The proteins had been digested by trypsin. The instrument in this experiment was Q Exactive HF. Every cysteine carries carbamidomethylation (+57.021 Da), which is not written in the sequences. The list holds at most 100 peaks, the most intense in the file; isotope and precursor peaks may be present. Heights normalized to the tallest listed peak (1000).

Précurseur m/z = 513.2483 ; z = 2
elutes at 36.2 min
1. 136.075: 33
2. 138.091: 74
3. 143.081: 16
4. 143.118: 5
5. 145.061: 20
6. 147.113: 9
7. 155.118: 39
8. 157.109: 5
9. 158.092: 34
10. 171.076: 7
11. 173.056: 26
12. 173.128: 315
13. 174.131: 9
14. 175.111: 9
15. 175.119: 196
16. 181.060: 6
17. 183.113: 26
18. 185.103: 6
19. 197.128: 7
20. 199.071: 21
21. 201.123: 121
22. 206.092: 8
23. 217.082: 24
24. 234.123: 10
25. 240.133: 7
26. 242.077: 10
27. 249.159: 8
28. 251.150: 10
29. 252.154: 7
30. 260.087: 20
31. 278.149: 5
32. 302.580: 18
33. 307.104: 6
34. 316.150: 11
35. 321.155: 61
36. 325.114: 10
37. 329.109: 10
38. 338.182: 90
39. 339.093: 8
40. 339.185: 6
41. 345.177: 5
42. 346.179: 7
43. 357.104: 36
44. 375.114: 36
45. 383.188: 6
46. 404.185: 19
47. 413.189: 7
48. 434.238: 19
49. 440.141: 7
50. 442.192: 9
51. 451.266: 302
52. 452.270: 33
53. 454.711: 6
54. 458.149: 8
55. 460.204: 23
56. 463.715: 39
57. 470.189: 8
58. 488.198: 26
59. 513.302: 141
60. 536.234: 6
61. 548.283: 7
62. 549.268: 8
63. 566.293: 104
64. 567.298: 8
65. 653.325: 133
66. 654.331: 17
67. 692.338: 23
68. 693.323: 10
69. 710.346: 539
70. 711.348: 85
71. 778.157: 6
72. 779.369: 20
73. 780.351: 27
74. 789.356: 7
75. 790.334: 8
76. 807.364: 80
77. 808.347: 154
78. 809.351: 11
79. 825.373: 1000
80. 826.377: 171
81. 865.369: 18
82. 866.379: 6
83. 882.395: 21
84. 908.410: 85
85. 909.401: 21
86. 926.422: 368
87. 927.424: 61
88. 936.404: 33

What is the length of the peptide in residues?
9 residues.

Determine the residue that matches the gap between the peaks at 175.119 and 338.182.
Spacing 163.063 -> tyrosine (Y), residue mass 163.063.

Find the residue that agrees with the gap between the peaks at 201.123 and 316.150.
For a gap of 115.027, the match is asparagine (N) with deamidation, with residue mass 115.027.

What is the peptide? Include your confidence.
VTN[Deamidated]GSDLYR
Conf.: 99%
Alternatives: none

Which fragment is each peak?
  175.119 y1
  338.182 y2
  451.266 y3
  566.293 y4
  653.325 y5
  710.346 y6
  825.373 y7
  413.189 y7^2
  926.422 y8
  463.715 y8^2
  201.123 b2
  316.150 b3
  460.204 b5
  157.109 y1-H2O
  158.092 y1-NH3
  321.155 y2-NH3
  434.238 y3-NH3
  548.283 y4-H2O
  549.268 y4-NH3
  692.338 y6-H2O
  693.323 y6-NH3
  807.364 y7-H2O
  808.347 y7-NH3
  404.185 y7-H2O^2
  908.410 y8-H2O
  909.401 y8-NH3
  454.711 y8-H2O^2
  183.113 b2-H2O
  442.192 b5-H2O
  173.128 a2
  145.061 internal-GS
  173.056 internal-N[Deamidated]G
  199.071 internal-TN[Deamidated]-H2O
  217.082 internal-TN[Deamidated]
  242.077 internal-N[Deamidated]GS-H2O
  260.087 internal-N[Deamidated]GS
  375.114 internal-N[Deamidated]GSD
  136.075 imm(Y)
  174.131 a2 isotope
  339.185 y2 isotope
  452.270 y3 isotope
  567.298 y4 isotope
  654.331 y5 isotope
  711.348 y6 isotope
  809.351 y7-NH3 isotope
  826.377 y7 isotope
  927.424 y8 isotope

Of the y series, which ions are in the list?
y1, y2, y3, y4, y5, y6, y7 and y8.

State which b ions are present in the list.
b2, b3 and b5.